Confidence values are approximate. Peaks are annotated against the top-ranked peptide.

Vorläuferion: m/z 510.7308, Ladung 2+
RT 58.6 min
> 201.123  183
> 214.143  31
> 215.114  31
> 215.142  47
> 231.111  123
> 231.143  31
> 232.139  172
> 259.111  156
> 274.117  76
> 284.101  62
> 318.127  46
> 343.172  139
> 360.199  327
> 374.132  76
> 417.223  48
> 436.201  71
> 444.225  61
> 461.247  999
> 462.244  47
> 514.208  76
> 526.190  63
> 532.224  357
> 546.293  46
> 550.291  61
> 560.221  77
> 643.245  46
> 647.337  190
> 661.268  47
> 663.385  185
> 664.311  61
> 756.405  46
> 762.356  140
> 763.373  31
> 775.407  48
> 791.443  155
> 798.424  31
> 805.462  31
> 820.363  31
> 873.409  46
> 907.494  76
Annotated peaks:
232.14: y2 +GR
360.20: y3 +Q
461.25: y4 +T
647.34: y5 +W
762.36: y6 +D
259.11: b2 +(-17.03)-QF
374.13: b3 +D
560.22: b4 +W
661.27: b5 +T
215.11: y2-NH3
343.17: y3-NH3
444.23: y4-NH3
643.25: b5-H2O
231.11: a2
532.22: a4
Call: (-17.03)-QFDWTQGR
How sure: 99%
Error: +0.9 ppm; Intensity explained: 64%; Bond coverage: 5 of 7; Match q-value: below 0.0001

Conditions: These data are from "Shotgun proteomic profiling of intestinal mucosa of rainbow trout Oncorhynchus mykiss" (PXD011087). Organism of origin: Oncorhynchus mykiss. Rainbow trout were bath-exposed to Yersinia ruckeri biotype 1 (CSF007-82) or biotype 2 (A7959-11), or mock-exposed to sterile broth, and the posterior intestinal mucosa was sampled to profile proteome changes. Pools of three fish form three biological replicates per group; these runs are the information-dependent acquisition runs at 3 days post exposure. Recorded for this sample: material: posterior intestinal mucosa; treatment: Yersinia ruckeri biotype 1 (CSF007-82) bath exposure; time: 3 days post exposure; extract: FASP tryptic digest. Protein digestion was performed with trypsin. Spectra from TripleTOF 5600.